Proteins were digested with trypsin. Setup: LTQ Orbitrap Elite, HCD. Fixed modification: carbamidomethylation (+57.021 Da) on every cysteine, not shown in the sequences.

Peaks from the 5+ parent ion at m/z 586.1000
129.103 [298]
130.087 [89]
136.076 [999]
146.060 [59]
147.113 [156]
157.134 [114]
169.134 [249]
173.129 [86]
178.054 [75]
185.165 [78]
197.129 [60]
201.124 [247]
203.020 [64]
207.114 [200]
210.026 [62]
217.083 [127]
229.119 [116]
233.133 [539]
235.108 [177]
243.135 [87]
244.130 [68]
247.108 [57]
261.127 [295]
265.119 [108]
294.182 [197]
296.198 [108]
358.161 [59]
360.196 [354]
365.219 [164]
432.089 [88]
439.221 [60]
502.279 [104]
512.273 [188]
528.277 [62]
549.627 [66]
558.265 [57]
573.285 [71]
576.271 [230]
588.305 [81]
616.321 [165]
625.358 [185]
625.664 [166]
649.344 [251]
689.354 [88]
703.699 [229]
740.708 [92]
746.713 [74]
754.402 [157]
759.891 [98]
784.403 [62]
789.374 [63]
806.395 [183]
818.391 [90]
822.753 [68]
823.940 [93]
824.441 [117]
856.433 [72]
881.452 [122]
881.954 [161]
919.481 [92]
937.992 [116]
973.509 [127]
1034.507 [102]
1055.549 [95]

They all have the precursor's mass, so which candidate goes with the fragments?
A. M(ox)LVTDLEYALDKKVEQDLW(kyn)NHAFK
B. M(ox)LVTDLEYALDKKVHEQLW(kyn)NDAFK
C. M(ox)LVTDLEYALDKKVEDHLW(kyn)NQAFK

The peptide is M(ox)LVTDLEYALDKKVEQDLW(kyn)NHAFK (A).

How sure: probable
Labelled peaks: [(129.103, "y1-18"), (130.087, "y1-17"), (136.076, "imm(Y)"), (147.113, "y1"), (173.129, "internal-VT-28"), (197.129, "b2-64"), (201.124, "internal-VT"), (207.114, "internal-YA-28"), (217.083, "internal-TD"), (229.119, "internal-DL"), (233.133, "a2"), (235.108, "internal-YA"), (243.135, "internal-LE"), (244.130, "internal-DK"), (261.127, "b2"), (294.182, "y2"), (296.198, "b3-64"), (358.161, "internal-DLE"), (360.196, "b3"), (365.219, "y3"), (502.279, "y4"), (512.273, "b5-64"), (549.627, "y13^3"), (558.265, "b5-18"), (576.271, "b5"), (616.321, "y5"), (625.358, "b6-64"), (625.664, "y15^3"), (649.344, "y16^3"), (689.354, "b6"), (703.699, "y17^3"), (746.713, "y18^3"), (754.402, "b7-64"), (759.891, "y12^2"), (784.403, "y19^3"), (789.374, "y6-17"), (806.395, "y6"), (818.391, "b7"), (822.753, "y20^3"), (823.940, "y13^2"), (824.441, "y13^2 13C"), (856.433, "y21^3"), (881.452, "y14^2"), (881.954, "y14^2 13C"), (919.481, "y7"), (937.992, "y15^2"), (973.509, "y16^2"), (1034.507, "y8")]